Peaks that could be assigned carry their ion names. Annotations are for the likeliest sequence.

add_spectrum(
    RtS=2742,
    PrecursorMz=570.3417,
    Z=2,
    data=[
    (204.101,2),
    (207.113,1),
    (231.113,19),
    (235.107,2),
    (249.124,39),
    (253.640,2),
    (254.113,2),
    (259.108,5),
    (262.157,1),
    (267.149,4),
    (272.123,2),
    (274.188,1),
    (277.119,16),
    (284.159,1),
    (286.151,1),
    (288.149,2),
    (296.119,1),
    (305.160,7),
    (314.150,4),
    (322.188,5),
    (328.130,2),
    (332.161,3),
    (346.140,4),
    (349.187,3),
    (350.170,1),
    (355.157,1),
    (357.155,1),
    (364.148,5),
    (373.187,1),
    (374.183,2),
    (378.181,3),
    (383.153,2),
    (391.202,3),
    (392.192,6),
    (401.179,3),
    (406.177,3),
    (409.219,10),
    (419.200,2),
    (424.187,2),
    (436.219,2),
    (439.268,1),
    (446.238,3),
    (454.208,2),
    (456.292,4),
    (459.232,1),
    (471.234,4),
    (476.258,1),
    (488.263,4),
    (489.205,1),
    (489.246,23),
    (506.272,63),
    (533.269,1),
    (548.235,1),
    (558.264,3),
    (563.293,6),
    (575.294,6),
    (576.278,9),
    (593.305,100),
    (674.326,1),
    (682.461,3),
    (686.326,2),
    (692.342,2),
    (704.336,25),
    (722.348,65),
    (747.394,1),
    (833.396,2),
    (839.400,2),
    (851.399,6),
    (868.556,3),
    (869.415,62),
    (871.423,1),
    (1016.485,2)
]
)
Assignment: no confident match

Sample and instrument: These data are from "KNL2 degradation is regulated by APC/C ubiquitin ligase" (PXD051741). The sample comes from Arabidopsis thaliana. Recorded for this sample: extract: IgG bead affinity purification, in-gel tryptic digest. For digestion, trypsin was used. Instrument: maXis.